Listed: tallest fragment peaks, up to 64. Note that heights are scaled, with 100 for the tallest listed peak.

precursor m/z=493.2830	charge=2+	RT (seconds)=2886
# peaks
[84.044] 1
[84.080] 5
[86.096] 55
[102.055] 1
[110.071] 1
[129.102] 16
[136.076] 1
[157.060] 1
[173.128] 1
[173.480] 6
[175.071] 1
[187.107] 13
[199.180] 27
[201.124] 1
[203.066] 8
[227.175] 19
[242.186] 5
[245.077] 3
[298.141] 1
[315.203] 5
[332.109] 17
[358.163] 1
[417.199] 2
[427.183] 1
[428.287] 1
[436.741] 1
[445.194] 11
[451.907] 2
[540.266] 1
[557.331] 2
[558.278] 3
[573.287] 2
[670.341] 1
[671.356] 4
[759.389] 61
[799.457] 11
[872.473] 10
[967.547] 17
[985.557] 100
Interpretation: ILSDELKPA
Confidence: confident, 99%
PTMs: none; Formula: C44H76N10O15; Calculated monoisotopic mass: 984.5492 Da; Protein match: Phosphatidylinositol 4-kinase beta (PI4KB, Q9UBF8); Protein's organism: Homo sapiens; Precursor neutral mass: 984.551 Da; Order not fixed by the main ion series: S3-D4, P8-A9
Peak annotations:
y2	187.11
y3	315.20
y4	428.29
y5	557.33
y7	759.39
y8	872.47
y8 2+	436.74
b2	227.18
b5	558.28
b6	671.36
b7	799.46
b5-H2O	540.27
a2	199.18
precursor	985.56
int. LS-CO	173.13
int. SD-CO	175.07
int. LS	201.12
int. SD	203.07
int. LK	242.19
int. DE	245.08
int. SDE	332.11
int. DEL	358.16
int. LSDE	445.19
imm. E-H2O	84.04
imm. K-NH3	84.08
imm. L/I	86.10
imm. E	102.06

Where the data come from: Sample species: Homo sapiens. Conditions of this sample: run type: fraction series; strain: SK-N-MC expressing HLA-A*02:01; material: cells; health: Ewing sarcoma; treatment: untreated; extract: HLA class I peptides (bb7.2 immunoprecipitation); fraction: 5. The peptides went into the measurement without being digested by a protease. These spectra were measured on Orbitrap Fusion.